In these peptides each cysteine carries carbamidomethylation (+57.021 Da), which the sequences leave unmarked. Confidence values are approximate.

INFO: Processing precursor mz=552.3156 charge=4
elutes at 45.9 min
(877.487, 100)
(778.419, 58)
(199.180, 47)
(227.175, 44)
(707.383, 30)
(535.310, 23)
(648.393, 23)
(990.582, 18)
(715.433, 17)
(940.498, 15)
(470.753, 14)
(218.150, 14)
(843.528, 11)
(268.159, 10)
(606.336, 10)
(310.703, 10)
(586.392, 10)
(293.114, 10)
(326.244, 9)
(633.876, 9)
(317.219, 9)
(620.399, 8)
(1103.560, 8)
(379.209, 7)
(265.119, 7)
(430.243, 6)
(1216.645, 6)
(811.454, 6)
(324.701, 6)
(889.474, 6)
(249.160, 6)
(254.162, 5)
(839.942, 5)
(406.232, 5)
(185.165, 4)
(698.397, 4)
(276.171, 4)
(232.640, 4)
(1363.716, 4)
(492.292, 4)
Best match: AHRVAIYEYLFKEGVIVAK
Est. probability: 99%
Mods: none | Calculated monoisotopic mass: 2205.2310 Da | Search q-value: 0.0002 | Measured neutral mass: 2205.233 Da
Ions assigned:
(877.487, 100) "unassigned"
(778.419, 58) "unassigned"
(199.180, 47) "unassigned"
(227.175, 44) "unassigned"
(707.383, 30) "unassigned"
(535.310, 23) "b5"
(648.393, 23) "b6"
(990.582, 18) "unassigned"
(715.433, 17) "y7"
(940.498, 15) "b8"
(470.753, 14) "b8^2"
(218.150, 14) "y2"
(843.528, 11) "y8"
(268.159, 10) "b5^2"
(606.336, 10) "unassigned"
(310.703, 10) "unassigned"
(586.392, 10) "y6"
(293.114, 10) "unassigned"
(326.244, 9) "unassigned"
(633.876, 9) "y11^2"
(317.219, 9) "y3"
(620.399, 8) "a6"
(1103.560, 8) "b9"
(379.209, 7) "unassigned"
(265.119, 7) "unassigned"
(430.243, 6) "unassigned"
(1216.645, 6) "b10"
(811.454, 6) "b7"
(324.701, 6) "b6^2"
(889.474, 6) "unassigned"
(249.160, 6) "unassigned"
(254.162, 5) "unassigned"
(839.942, 5) "unassigned"
(406.232, 5) "b7^2"
(185.165, 4) "unassigned"
(698.397, 4) "y12^2"
(276.171, 4) "unassigned"
(232.640, 4) "b4^2"
(1363.716, 4) "b11"
(492.292, 4) "unassigned"
Likely interfering peptide: ILVATNLFGR, charge 2, m/z 552.33; its peaks: 227.175 (b2) | 326.244 (b3) | 379.209 (y3) | 492.292 (y4) | 606.336 (y5) | 707.383 (y6) | 778.419 (y7) | 877.487 (y8)

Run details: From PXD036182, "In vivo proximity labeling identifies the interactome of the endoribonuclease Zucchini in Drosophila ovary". The sample was prepared from Drosophila melanogaster. TurboID proximity labeling in Drosophila ovaries was used to map the proximal proteome of the piRNA biogenesis endoribonuclease Zucchini (Zuc). Biotinylated peptides from ovaries expressing Zuc-TurboID were compared with a control TurboID construct, here a nuclear export signal (NES) TurboID. Experimental condition: material: ovary; extract: streptavidin-enriched biotinylated peptides. The digestion used trypsin. MS2 spectra: HCD, acquired on Orbitrap Eclipse.